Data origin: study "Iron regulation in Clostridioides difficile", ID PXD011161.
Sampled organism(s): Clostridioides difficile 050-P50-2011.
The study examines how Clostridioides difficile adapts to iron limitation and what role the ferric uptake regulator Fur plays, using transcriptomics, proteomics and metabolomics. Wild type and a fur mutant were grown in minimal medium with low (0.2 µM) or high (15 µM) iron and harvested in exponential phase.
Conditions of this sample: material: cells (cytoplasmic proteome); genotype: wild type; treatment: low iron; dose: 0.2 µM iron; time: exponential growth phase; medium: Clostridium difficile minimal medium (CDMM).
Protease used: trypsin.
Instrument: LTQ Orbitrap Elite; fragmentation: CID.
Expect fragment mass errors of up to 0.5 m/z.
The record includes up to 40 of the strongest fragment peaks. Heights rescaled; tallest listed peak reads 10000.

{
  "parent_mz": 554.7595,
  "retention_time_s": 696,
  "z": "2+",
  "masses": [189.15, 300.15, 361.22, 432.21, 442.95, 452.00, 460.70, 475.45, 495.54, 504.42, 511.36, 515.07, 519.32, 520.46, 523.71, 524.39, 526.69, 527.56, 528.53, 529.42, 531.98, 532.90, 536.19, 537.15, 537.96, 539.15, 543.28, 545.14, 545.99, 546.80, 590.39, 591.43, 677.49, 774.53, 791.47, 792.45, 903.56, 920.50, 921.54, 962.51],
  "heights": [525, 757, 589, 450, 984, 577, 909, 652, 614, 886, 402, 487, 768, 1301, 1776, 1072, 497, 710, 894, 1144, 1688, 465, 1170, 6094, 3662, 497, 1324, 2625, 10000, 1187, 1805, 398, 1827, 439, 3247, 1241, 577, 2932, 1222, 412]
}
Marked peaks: {"361.22": "y3", "475.45": "y4", "590.39": "y5", "677.49": "y6", "791.47": "y7", "920.50": "y8", "460.70": "y8²⁺", "504.42": "y9²⁺", "189.15": "b2", "432.21": "b4", "519.32": "b5", "962.51": "b9", "774.53": "y7-NH3", "903.56": "y8-NH3", "300.15": "b3-H2O", "545.99": "p-H2O²⁺", "591.43": "y5 M+1", "792.45": "y7 M+1", "921.54": "y8 M+1"}
Assignment: TSENSN[Deamidated]NTIK (likely, 75%); or TSENSNN[Deamidated]TIK (long shot, 25%)
Same sequence; the site is what is uncertain.